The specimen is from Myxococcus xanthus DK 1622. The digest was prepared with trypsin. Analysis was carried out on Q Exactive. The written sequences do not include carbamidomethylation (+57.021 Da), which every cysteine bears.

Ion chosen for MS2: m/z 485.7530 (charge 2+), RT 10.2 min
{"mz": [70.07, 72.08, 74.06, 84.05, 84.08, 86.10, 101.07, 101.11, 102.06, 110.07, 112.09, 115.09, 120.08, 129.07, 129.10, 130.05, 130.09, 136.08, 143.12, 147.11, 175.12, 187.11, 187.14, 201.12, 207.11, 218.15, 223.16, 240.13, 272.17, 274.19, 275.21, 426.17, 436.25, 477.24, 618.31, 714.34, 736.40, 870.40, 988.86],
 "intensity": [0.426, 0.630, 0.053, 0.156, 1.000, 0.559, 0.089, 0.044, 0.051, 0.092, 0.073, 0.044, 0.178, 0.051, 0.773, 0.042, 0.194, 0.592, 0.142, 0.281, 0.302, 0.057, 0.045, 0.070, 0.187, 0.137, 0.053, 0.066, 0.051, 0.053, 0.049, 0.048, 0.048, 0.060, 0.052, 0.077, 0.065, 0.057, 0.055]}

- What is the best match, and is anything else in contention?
  KQYDFAAK (confidence 99%)

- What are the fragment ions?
  y1 147.11
y2 218.15
y4 436.25
y6 714.34
y1-18 129.10
y1-17 130.09
y2-17 201.12
b2-17 240.13
a1 101.11
precursor-17^2 477.24
internal YDF 426.17
immonium Q-17 84.05
immonium K-17 84.08
immonium Q 101.07
immonium F 120.08
immonium Y 136.08

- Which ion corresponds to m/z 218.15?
  The identity of the m/z 218.15 peak is y2: the last 2 residues (AK), charge 1+.

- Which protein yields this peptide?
  Neutral ceramidase (MXAN_0613, Q1DEP2), residues 321 to 328.

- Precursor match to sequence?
  The deviation from the calculated m/z of 485.7533 is -0.5 ppm.

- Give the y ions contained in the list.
  y1, y2, y4 and y6.